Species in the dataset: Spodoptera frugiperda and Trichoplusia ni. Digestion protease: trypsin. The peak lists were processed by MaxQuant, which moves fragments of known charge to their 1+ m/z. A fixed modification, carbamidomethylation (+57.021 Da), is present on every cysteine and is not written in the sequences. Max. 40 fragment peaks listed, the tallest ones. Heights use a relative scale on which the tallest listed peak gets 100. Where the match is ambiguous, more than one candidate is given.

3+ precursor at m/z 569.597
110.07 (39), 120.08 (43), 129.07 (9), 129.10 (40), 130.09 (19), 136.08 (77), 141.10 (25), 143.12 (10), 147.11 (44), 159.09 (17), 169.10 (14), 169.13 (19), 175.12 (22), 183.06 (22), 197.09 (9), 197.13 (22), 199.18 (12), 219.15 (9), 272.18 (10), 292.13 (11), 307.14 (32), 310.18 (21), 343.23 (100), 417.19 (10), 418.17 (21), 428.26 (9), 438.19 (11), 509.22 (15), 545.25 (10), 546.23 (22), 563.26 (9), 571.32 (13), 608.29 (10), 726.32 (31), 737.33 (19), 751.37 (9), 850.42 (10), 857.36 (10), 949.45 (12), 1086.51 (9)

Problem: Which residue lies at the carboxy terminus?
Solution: Residue: lysine (K).

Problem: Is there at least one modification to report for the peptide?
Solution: No modifications to list.

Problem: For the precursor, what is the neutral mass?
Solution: The calculation (m/z − 1.00728) × 3 returns 1705.769 Da.

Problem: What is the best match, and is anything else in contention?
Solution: WNHAVELMYQQCK
Chance of being right: 99%

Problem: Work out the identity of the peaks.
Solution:
imm. H	110.07
y1-H2O	129.10
y1-NH3	130.09
imm. Y	136.08
y1	147.11
imm. W	159.09
YQ internal	292.13
y2	307.14
b7-NH3²⁺	417.19
y3-NH3	418.17
b3	438.19
b4	509.22
y4-H2O	545.25
y4-NH3	546.23
y4	563.26
b5	608.29
y5	726.32
b6	737.33
b7	850.42
y6	857.36